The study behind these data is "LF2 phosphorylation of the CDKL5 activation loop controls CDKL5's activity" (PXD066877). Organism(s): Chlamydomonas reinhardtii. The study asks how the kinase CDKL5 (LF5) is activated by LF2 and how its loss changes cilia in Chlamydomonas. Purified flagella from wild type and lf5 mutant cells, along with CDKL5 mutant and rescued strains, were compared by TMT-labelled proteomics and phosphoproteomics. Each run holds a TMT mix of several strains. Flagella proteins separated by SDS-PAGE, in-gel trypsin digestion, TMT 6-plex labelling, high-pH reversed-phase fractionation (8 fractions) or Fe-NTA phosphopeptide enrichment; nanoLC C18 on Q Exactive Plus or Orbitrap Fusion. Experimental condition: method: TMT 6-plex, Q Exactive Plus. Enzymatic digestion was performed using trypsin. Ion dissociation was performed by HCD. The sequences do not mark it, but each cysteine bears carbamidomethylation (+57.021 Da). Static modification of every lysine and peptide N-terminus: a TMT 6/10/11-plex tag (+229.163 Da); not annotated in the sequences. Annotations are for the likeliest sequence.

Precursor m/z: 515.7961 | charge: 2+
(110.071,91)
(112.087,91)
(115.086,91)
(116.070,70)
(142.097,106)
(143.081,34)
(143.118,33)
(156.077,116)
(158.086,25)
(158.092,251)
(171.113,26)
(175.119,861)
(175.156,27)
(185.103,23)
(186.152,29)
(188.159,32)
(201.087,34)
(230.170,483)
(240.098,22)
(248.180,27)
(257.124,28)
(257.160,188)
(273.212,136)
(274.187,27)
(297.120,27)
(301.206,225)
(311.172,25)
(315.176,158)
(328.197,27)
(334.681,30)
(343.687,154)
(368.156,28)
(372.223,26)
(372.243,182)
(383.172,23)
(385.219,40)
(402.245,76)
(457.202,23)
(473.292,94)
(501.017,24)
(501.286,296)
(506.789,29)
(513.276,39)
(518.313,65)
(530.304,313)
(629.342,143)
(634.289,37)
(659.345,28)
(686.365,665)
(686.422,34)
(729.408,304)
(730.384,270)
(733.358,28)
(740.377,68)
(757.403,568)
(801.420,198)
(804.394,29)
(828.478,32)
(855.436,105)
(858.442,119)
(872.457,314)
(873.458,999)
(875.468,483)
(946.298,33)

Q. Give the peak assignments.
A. 175.119 y1+, 274.187 y2+, 402.245 y4+, 530.304 y5+, 659.345 y6+, 730.384 y7+, 301.206 b1+, 372.243 b2+, 501.286 b3+, 629.342 b4+, 686.365 b5+, 757.403 b6+, 158.092 y1-NH3+, 257.160 y2-NH3+, 328.197 y3-NH3+, 385.219 y4-NH3+, 513.276 y5-NH3+, 740.377 b6-NH3+, 273.212 a1+, 473.292 a3+, 729.408 a6+, 506.789 parent-H2O++, 143.118 int(AV-CO), 171.113 int(AV), 201.087 int(AE), 257.124 int(QGA), 112.087 imm. R-NH3, 230.170 whole tag

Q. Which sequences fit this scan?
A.
* AAEQGAVR 99%